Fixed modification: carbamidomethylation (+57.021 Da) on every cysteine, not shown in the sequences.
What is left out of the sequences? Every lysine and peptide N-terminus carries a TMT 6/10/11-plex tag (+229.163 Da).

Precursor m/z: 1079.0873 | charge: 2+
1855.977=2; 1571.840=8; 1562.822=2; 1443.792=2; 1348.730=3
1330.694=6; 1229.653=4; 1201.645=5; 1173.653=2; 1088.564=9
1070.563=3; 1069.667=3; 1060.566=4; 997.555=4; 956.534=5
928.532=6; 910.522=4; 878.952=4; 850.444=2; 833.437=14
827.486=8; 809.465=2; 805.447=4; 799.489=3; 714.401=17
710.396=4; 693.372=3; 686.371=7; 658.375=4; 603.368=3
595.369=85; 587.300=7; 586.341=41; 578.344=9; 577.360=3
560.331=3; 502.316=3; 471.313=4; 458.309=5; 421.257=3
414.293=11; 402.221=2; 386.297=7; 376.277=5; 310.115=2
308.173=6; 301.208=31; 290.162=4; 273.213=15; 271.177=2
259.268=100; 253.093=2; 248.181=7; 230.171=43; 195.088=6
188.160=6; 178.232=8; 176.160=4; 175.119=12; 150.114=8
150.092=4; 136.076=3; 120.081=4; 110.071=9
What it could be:
  AIGDQLTCIFVDHGLLR	0.99
Mods: only the fixed ones
Elemental formula: C93[13C]4H158N25[15N]O27S
Calculated mass: 2156.1615 Da
Error: -0.7 ppm
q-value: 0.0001
Protein match: GMP synthase [glutamine-hydrolyzing] (guaA, P29727)
Protein positions: 241-257
Organism: Bacillus subtilis
Residues the ladder does not order: none
Interpreted peaks:
Imm-H 110.07
Imm-F 120.08
y1 175.12
internal-HG 195.09
cleaved tag 230.17
internal-DH 253.09
y2-NH3 271.18
a1 273.21
b1 301.21
internal-HGL 308.17
internal-DHG 310.12
a2 386.30
b2 414.29
internal-HGLL 421.26
y4 458.31
b3 471.31
y5-NH3 578.34
b4 586.34
y5 595.37
y6-NH3 693.37
y6 710.40
b5 714.40
a6 799.49
y7 809.47
b6 827.49
b13++ 850.44
b14++ 878.95
b7-H2O 910.52
b7 928.53
y8 956.53
a8 1060.57
b8 1088.56
a9 1173.65
b9 1201.65
y10 1229.65
y11 1330.69
y12 1443.79
b12 1562.82
y13 1571.84

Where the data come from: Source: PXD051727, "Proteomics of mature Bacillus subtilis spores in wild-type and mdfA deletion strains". Sample from Bacillus subtilis PY79. The digest was prepared with trypsin. Measurements were performed with Orbitrap Fusion as the instrument.